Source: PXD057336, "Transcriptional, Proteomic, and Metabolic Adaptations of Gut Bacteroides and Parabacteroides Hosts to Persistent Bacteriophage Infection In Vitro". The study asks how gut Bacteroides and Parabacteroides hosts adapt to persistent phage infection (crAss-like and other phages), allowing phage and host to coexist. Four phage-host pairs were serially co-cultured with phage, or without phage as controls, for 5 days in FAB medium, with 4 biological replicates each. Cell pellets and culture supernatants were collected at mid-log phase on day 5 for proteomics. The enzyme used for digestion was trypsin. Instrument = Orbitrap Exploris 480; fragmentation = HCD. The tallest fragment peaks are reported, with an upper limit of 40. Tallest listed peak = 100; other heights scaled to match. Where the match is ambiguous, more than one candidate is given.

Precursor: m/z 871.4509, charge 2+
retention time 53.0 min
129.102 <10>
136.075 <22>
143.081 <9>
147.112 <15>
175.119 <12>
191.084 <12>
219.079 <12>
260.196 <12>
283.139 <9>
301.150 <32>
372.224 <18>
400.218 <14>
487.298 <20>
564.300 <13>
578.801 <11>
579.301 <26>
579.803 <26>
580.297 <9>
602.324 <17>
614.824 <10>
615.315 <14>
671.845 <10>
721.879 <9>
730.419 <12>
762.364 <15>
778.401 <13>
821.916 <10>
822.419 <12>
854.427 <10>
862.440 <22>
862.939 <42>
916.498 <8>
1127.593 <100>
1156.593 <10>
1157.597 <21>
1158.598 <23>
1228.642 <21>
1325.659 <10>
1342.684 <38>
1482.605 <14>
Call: VSNVNTPNWKDVNVR
Probability correct: 99%
Modifications: none; Molecular formula: C75H120N24O24; Precursor mass error: -2.0 ppm; Bond coverage: 11 of 14; Order not shown by the fragments: P7-N8, V12-V14
Peak assignments:
1127.593	y9
862.939	precursor-NH3^2+
1342.684	y11
301.150	b3
862.440	precursor-H2O^2+
1228.642	y10
487.298	y4
372.224	a4
602.324	y5
615.315	b6
400.218	b4
564.300	y9^2+
778.401	y13^2+
730.419	y6
822.419	y14^2+ M+1
175.119	y1
671.845	y11^2+
821.916	y14^2+
1325.659	y11-NH3
614.824	y10^2+
283.139	b3-H2O
916.498	y7